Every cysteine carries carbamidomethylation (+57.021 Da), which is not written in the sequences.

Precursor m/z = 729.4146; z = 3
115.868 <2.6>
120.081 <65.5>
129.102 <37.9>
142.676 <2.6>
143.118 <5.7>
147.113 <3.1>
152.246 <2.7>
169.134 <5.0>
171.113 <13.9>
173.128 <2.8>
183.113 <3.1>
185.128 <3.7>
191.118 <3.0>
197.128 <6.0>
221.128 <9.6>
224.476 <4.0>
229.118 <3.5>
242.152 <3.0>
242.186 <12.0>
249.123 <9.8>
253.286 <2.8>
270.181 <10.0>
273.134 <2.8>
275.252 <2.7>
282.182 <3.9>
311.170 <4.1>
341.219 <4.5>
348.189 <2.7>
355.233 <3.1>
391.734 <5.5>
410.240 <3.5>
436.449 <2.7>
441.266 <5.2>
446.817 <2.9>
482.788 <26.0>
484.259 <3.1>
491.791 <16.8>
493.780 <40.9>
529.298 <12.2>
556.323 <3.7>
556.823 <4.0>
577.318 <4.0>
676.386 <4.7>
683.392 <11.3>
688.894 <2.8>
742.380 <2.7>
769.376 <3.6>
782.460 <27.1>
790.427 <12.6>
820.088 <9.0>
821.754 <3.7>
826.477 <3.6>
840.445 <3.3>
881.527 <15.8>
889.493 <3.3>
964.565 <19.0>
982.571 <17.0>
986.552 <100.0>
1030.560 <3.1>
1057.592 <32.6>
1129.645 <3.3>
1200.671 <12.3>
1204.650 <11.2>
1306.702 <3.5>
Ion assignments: 120.081 imm(F); 129.102 a2; 147.113 y1; 169.134 int(PV-28); 197.128 int(PV); 221.128 int(TF-28); 229.118 int(EV); 242.186 a3; 249.123 int(TF); 270.181 b3; 311.170 int(PVN); 348.189 int(VTF); 391.734 b8^2; 410.240 int(PVNV); 441.266 b9^2; 482.788 b10-18^2; 484.259 int(PGMVV); 491.791 b10^2; 493.780 y9^2; 529.298 y10^2; 556.323 b11-18^2; 556.823 b11-18^2+i; 577.318 y5; 676.386 y6; 683.392 b7; 782.460 b8; 790.427 y7; 881.527 b9; 889.493 y8; 964.565 b10-18; 982.571 b10; 986.552 y9; 1057.592 y10; 1129.645 b11; 1200.671 b12; 1204.650 y11
Top hit: GVLKPGMVVTFAPVNVTTEVK
Confidence: 0.98
Modifications: none; Chemical formula: C100H168N24O28S; Theoretical neutral mass: 2185.2181 Da; Intensity explained: 84%; Observed mass: 2185.222 Da; Order not shown by the fragments: G1-L3, K4-M7, T17-V20

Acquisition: The material is from Homo sapiens. Sample details: material: cells; strain: 143B.TK- and its rho0 derivative (mixed); method: SILAC labelling, Q Exactive; silac mix: rho0 cells versus parental 143B.TK- cells. Fragmented by HCD.